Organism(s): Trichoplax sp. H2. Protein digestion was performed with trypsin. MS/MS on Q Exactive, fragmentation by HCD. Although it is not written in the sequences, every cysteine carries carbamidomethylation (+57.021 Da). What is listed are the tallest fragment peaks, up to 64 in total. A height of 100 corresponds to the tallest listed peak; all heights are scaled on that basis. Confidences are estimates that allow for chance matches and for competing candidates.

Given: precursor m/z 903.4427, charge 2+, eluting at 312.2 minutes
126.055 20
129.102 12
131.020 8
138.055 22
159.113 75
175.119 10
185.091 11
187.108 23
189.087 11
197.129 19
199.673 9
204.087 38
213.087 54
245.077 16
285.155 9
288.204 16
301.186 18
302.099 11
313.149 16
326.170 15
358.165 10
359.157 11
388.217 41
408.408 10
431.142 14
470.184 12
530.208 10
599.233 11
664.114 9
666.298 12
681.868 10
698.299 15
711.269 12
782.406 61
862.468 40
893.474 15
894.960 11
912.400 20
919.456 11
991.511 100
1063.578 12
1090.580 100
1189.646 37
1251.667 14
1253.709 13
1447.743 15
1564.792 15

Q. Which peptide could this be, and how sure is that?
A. SVGDEEVVEFDVLSGPK [very high, 99%]

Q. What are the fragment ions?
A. 129.102 y1-H2O, 159.113 a2, 187.108 b2, 245.077 int DE, 301.186 y3, 302.099 int GDE, 359.157 b4, 388.217 y4, 431.142 int GDEE, 470.184 b5-H2O, 599.233 b6-H2O, 698.299 b7-H2O, 862.468 y8, 991.511 y9, 1090.580 y10, 1189.646 y11, 1447.743 y13

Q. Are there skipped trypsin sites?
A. No missed sites.

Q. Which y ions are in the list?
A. y3, y4, y8, y9, y10, y11 and y13.

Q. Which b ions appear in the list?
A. b2 and b4.

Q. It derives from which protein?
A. CSD domain-containing protein (TRIADDRAFT_64023, B3RZU4, Trichoplax adhaerens), residues 72 to 88.